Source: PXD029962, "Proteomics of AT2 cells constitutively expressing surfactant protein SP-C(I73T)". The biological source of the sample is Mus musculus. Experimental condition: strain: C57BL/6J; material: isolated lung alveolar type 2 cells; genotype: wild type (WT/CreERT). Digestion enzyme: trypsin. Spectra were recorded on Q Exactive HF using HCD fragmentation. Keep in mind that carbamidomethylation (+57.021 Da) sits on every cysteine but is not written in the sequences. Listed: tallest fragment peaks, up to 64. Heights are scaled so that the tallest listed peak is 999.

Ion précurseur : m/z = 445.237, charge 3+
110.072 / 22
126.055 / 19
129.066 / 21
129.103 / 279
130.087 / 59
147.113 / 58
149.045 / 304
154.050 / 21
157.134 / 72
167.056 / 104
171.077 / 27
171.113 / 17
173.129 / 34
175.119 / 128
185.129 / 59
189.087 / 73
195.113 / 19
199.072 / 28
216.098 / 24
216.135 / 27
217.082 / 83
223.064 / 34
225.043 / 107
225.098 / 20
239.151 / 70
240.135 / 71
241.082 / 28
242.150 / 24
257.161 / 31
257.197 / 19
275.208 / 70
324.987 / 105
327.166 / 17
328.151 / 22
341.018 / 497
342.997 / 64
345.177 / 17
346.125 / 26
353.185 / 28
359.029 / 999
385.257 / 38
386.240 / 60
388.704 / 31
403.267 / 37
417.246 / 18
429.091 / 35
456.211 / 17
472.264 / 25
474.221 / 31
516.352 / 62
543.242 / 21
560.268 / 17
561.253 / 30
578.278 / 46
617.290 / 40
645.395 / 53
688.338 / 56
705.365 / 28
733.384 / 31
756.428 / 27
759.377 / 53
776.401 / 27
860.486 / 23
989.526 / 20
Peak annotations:
- 129.103: y1-H2O
- 130.087: y1-NH3
- 147.113: y1
- 216.135: b2
- 257.197: y2-H2O
- 275.208: y2
- 327.166: b3-H2O
- 328.151: b3-NH3
- 345.177: b3
- 385.257: y3-H2O
- 386.240: y3-NH3
- 403.267: y3
- 456.211: b4-H2O
- 474.221: b4
- 516.352: y4
- 543.242: b5-H2O
- 561.253: b5
- 645.395: y5
- 756.428: y6-NH3
- 860.486: y7
- 989.526: y8
Call: KSEESQEIQKK [0.90]
Formula: C55H96N16O22; Matched intensity: 22%; Backbone bonds with an ion: 9 of 10; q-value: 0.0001; Observed mass: 1332.689 Da